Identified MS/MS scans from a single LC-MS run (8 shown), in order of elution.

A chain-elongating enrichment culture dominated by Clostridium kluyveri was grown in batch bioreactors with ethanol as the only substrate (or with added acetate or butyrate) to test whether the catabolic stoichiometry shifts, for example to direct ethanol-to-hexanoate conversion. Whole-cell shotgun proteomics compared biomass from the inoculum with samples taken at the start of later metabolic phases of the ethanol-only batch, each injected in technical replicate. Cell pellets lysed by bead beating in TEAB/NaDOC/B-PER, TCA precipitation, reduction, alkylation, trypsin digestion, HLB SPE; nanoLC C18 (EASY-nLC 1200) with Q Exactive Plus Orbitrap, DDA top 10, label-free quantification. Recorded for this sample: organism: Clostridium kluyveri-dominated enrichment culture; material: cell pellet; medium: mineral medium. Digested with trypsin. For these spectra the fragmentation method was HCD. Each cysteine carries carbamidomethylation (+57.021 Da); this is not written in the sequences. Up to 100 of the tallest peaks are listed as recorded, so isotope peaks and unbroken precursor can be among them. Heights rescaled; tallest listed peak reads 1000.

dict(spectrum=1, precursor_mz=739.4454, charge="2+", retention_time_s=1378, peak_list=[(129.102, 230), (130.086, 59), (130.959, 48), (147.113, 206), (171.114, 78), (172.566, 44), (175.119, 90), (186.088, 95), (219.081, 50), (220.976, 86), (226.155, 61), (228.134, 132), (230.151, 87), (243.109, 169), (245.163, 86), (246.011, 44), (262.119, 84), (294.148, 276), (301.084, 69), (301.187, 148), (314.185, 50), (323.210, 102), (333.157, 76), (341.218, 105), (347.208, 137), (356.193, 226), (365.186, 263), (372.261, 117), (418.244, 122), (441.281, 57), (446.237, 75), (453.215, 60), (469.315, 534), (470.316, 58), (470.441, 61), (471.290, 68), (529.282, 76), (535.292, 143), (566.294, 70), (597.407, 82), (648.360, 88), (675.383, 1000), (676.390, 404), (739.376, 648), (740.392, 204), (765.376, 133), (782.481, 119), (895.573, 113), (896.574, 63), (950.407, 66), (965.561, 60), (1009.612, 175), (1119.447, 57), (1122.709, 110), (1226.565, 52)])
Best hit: IGGQLNLANKPPKK
Confidence in the match: 99%
Formula: C66H116N20O18
Fragment annotation: 147.11 is y1, 372.26 is y3, 469.32 is y4, 597.41 is y5, 782.48 is y7, 895.57 is y8, 1009.61 is y9, 1122.71 is y10, 171.11 is b2, 228.13 is b3, 356.19 is b4, 129.10 is y1-H2O, 130.09 is y1-NH3, 566.29 is b6-NH3, 243.11 is int(GGQ), 314.19 is int(ANK), 323.21 is int(KPP), 341.22 is int(LNL), 470.32 is y4 13C, 896.57 is y8 13C

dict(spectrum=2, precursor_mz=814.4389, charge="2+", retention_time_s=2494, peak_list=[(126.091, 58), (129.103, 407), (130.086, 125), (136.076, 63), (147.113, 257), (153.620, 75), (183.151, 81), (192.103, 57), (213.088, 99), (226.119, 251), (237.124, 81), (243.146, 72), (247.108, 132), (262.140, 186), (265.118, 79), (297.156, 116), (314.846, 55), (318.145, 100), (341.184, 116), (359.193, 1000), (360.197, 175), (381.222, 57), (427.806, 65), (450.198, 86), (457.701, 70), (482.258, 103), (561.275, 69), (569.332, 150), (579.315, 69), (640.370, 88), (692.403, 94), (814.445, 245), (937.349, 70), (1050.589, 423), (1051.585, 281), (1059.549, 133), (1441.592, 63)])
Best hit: YTANKPIEAAPIPDK
Confidence in the match: 99%
Formula: C74H118N18O23
Fragment annotation: 147.11 is y1, 262.14 is y2, 359.19 is y3, 569.33 is y5, 640.37 is y6, 1050.59 is y10, 265.12 is b2, 450.20 is b4, 1059.55 is b10, 129.10 is y1-H2O, 130.09 is y1-NH3, 341.18 is y3-H2O, 247.11 is b2-H2O, 318.15 is b3-H2O, 237.12 is a2, 814.45 is precursor^2, 213.09 is int(PD), 243.15 is int(NK), 482.26 is int(PIEAA), 579.32 is int(PIEAAP), 136.08 is imm. Y, 360.20 is y3 13C, 1051.59 is y10 13C

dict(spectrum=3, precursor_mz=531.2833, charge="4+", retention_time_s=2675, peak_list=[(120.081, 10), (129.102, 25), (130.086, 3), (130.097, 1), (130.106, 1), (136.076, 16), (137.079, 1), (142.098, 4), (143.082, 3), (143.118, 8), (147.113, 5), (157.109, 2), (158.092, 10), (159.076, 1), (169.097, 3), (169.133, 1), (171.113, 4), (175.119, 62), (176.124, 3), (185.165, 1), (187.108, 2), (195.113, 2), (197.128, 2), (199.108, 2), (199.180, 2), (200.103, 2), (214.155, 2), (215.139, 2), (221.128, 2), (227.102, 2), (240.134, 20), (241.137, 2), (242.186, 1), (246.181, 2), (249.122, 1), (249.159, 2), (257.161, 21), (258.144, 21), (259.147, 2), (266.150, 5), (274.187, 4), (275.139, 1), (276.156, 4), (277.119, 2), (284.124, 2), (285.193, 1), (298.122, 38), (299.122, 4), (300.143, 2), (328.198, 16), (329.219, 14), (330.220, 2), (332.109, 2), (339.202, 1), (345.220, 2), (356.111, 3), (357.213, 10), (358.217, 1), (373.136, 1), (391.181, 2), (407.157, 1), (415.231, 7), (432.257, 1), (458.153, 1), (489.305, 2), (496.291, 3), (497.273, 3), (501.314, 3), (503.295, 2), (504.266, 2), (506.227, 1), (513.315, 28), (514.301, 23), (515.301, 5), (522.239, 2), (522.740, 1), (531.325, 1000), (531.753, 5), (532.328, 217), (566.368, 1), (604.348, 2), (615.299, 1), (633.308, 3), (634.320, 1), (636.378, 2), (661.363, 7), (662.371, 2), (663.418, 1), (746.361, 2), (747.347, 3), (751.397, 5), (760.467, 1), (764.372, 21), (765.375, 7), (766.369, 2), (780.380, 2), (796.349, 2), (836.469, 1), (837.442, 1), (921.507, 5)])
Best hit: KYLKPGEKPEATFELDEK
Confidence in the match: 90%
Formula: C97H152N22O31
Fragment annotation: 147.11 is y1, 276.16 is y2, 391.18 is y3, 504.27 is y4, 633.31 is y5, 780.38 is y6, 497.27 is b13^3, 129.10 is y1-H2O, 130.09 is y1-NH3, 258.14 is y2-H2O, 615.30 is y5-H2O, 275.14 is b2-NH3, 120.08 is imm. F, 136.08 is imm. Y, 130.11 is y1-H2O 13C, 137.08 is imm. Y 13C, 259.15 is y2-H2O 13C

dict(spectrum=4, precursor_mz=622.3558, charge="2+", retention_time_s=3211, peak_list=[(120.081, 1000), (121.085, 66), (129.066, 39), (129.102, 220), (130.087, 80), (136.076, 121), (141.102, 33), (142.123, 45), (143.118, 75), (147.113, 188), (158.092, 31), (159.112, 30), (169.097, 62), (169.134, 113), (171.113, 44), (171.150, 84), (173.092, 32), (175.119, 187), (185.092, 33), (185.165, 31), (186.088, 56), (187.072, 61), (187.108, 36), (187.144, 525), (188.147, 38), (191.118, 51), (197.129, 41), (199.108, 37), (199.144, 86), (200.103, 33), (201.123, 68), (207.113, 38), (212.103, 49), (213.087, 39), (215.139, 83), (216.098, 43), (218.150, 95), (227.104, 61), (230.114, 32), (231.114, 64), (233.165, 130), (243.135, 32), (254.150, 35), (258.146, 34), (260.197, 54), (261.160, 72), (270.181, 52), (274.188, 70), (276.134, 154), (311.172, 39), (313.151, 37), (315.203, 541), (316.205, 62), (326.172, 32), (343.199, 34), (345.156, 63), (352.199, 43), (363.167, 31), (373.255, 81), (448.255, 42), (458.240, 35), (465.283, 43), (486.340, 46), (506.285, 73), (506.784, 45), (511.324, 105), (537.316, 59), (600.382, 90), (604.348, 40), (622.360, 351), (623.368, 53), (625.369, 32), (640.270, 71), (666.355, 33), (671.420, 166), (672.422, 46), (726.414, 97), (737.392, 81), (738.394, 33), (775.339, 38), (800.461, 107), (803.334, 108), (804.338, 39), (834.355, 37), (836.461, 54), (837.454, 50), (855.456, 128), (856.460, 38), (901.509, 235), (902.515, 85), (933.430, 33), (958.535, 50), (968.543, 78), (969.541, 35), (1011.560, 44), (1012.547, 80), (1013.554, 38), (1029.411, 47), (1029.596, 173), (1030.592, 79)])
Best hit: TLQTEANLVVR
Confidence in the match: 99%
Formula: C53H94N16O18
Fragment annotation: 175.12 is y1, 274.19 is y2, 373.26 is y3, 486.34 is y4, 600.38 is y5, 671.42 is y6, 800.46 is y7, 901.51 is y8, 215.14 is b2, 343.20 is b3, 158.09 is y1-NH3, 1011.56 is y9-H2O, 1012.55 is y9-NH3, 506.29 is y9-H2O^2, 197.13 is b2-H2O, 326.17 is b3-NH3, 187.14 is a2, 315.20 is a3, 188.15 is a2 13C, 316.21 is a3 13C, 506.78 is y9-H2O^2 13C, 672.42 is y6 13C, 902.52 is y8 13C, 1013.55 is y9-NH3 13C

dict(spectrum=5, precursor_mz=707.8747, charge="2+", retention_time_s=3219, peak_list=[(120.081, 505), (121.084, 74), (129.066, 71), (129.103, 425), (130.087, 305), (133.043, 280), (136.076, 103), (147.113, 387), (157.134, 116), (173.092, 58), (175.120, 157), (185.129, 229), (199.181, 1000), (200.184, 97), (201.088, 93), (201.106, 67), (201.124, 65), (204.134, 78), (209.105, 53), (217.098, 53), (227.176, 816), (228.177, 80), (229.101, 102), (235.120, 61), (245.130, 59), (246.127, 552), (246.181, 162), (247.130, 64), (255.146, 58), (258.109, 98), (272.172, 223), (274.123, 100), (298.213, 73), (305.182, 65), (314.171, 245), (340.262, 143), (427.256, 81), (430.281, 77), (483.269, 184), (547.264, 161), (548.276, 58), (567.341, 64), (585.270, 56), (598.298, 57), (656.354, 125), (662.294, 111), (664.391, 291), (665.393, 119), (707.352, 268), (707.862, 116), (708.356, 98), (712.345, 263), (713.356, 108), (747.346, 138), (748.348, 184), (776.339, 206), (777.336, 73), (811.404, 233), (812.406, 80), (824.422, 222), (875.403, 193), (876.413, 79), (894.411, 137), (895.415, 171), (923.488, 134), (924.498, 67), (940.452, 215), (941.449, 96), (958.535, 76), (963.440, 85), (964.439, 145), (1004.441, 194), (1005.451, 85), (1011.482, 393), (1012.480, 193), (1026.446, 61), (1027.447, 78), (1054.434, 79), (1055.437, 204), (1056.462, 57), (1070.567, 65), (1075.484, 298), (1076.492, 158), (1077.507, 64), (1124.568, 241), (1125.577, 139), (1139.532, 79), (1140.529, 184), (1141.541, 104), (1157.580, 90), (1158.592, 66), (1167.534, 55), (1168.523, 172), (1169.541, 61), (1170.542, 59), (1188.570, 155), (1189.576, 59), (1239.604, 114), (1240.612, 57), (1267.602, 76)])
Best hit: LIIAEVNDQM(+15.99)PR
Confidence in the match: 99%
Formula: C60H103N17O20S
Fragment annotation: 175.12 is y1, 272.17 is y2, 547.26 is y4, 662.29 is y5, 776.34 is y6, 875.40 is y7, 1004.44 is y8, 1075.48 is y9, 1188.57 is y10, 227.18 is b2, 340.26 is b3, 255.15 is y2-NH3, 483.27 is y4-CH4SO, 598.30 is y5-CH4SO, 811.40 is y7-CH4SO, 940.45 is y8-CH4SO, 1011.48 is y9-CH4SO, 1124.57 is y10-CH4SO, 199.18 is a2, 298.21 is int(IIA), 314.17 is int(IAE), 427.26 is int(IIAE), 200.18 is a2 13C, 228.18 is b2 13C, 777.34 is y6 13C, 812.41 is y7-CH4SO 13C, 876.41 is y7 13C, 941.45 is y8-CH4SO 13C, 1005.45 is y8 13C, 1012.48 is y9-CH4SO 13C, 1076.49 is y9 13C, 1125.58 is y10-CH4SO 13C, 1189.58 is y10 13C

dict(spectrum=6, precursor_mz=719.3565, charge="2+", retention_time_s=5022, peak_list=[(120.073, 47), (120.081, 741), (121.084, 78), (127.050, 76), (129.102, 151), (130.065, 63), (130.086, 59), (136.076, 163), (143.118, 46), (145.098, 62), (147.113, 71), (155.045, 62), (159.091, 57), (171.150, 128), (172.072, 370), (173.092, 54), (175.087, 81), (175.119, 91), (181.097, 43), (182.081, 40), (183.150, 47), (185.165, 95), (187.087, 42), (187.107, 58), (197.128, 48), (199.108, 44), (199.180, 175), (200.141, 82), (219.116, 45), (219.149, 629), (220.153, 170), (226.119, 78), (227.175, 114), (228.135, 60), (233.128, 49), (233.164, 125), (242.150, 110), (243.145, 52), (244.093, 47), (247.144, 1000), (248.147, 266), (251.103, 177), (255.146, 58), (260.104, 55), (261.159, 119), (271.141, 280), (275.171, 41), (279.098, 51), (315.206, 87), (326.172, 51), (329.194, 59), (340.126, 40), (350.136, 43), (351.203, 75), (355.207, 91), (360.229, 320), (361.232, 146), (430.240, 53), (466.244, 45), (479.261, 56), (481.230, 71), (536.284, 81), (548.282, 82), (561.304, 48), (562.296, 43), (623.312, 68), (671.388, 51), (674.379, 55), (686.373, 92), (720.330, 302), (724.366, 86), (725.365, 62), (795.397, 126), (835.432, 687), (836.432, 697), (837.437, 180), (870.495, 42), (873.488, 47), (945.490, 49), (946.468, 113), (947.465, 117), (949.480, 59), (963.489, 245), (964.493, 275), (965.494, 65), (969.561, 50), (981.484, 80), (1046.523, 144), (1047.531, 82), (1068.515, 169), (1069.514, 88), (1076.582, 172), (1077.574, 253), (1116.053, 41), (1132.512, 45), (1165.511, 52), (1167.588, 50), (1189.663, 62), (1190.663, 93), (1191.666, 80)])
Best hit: GNVVSWATSGGAGFK
Confidence in the match: 99%
Formula: C64H96N18O20
Fragment annotation: 147.11 is y1, 351.20 is y3, 479.26 is y5, 536.28 is y6, 623.31 is y7, 724.37 is y8, 795.40 is y9, 981.48 is y10, 1068.52 is y11, 1167.59 is y12, 172.07 is b2, 271.14 is b3, 129.10 is y1-H2O, 130.09 is y1-NH3, 155.05 is b2-NH3, 243.15 is a3, 120.08 is imm. F, 159.09 is imm. W, 121.08 is imm. F 13C, 725.37 is y8 13C, 1069.51 is y11 13C

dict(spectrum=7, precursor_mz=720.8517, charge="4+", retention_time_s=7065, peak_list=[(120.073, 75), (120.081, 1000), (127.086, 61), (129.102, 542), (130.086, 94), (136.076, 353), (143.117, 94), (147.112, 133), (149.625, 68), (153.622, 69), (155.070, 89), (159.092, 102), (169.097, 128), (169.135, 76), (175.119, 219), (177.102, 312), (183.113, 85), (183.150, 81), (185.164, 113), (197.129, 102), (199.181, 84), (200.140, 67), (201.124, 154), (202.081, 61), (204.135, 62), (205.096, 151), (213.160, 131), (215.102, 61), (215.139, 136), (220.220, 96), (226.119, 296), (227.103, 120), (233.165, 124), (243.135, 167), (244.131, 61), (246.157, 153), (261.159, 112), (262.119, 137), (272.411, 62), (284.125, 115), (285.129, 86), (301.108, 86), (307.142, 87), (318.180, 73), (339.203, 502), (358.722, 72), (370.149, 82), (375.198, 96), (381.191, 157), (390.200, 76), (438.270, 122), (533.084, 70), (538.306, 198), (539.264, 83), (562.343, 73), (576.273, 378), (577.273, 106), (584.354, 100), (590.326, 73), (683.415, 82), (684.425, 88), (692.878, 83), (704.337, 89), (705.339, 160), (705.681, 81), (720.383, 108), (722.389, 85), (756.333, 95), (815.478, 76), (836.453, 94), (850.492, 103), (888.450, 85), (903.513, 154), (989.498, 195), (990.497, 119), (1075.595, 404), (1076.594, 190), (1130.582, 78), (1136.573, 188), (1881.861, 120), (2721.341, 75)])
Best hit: GFGFIEVPGENDVFVHFTAIQSNEAR
Confidence in the match: 90%
Formula: C131H190N34O40
Fragment annotation: 175.12 is y1, 246.16 is y2, 375.20 is y3, 576.27 is y5, 704.34 is y6, 888.45 is y8, 989.50 is y9, 1136.57 is y10, 205.10 is b2, 262.12 is b3, 177.10 is a2, 284.13 is int(PGE), 318.18 is int(GFI), 390.20 is int(FIE), 120.08 is imm. F, 577.27 is y5 13C, 990.50 is y9 13C

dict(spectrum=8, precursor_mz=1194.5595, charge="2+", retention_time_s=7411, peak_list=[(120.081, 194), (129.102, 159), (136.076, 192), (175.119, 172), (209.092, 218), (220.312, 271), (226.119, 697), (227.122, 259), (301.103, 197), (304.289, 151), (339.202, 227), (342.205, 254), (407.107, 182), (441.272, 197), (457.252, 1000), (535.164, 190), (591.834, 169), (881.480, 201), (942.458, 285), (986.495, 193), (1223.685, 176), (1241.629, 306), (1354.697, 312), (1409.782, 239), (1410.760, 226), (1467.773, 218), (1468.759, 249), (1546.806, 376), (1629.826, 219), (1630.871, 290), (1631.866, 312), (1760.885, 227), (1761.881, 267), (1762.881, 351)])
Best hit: MCDQISDAILDAILEQDPQGR
Confidence in the match: 90%
Formula: C98H162N28O37S2
Fragment annotation: 175.12 is y1, 457.25 is y4, 942.46 is y8, 1241.63 is y11, 1354.70 is y12, 1467.77 is y13, 407.11 is b3, 535.16 is b4, 342.21 is int(ILD)